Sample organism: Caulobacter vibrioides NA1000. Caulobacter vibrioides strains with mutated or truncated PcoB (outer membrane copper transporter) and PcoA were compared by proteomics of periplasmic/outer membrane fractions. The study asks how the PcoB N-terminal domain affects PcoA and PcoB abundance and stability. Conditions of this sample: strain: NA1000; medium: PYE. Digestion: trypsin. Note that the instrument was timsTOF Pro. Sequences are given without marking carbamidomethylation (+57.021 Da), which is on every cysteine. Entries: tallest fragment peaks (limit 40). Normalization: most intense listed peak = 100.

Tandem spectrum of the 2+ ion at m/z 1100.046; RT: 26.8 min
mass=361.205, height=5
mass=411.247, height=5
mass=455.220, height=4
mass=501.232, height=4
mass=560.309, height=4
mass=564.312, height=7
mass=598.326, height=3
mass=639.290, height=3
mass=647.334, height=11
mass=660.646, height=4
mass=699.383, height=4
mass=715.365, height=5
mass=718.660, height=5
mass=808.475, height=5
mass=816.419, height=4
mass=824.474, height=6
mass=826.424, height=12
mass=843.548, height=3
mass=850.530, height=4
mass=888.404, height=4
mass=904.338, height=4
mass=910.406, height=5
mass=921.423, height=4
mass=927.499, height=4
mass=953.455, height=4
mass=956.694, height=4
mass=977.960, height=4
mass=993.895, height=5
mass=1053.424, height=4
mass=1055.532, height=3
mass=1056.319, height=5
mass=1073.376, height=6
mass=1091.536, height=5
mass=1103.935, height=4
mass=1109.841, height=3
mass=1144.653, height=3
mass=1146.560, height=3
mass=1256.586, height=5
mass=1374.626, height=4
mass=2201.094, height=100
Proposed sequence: PTVGATADITGANTNPASAGADVK
Posterior probability: 85%
Lower-ranked matches: none
Calculated mass: 2198.0815 Da
Bond coverage: 6 of 23
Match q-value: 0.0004
Species: Caulobacter vibrioides
Neutral mass: 2198.077 Da
Order not fixed by the main ion series: P1-A7, D8-I9, T10-A12, N13-A17, A19-A21, D22-K24
Ion assignments:
m/z 361.205: y_3
m/z 560.309: y_6
m/z 647.334: y_7
m/z 598.326: b_7
m/z 826.424: b_9
m/z 1055.532: b_12
m/z 1091.536: precursor-NH3++